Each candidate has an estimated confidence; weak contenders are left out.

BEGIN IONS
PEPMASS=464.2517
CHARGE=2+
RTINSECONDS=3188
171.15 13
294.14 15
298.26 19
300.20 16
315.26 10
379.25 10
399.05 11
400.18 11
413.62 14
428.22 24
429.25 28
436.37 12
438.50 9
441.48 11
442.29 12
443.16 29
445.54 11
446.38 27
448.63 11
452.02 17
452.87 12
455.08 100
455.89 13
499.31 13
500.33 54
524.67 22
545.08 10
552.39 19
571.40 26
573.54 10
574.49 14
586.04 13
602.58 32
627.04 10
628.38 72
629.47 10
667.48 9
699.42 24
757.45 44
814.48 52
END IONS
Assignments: 298.26 y2, 429.25 y3, 500.33 y4, 571.40 y5, 628.38 y6, 757.45 y7, 379.25 y7++, 814.48 y8, 171.15 b2, 300.20 b3, 428.22 b5, 499.31 b6, 455.08 precursor-H2O++, 629.47 y6 iso1
Best hit: IGEGAAMLR(+10.01)
Assignment confidence: secure, 99%
Mods: a heavy SILAC label on R9; Elemental formula: C32[13C]6H68N8[15N]4O12S; Explained intensity: 55%; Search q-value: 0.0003; Organism: Staphylococcus aureus

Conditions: The sample was obtained from Staphylococcus aureus subsp. aureus str. Newman. Digestion: trypsin. Fragment ions were generated by CID. Fragments were measured at unit resolution, so match them within 0.5 m/z.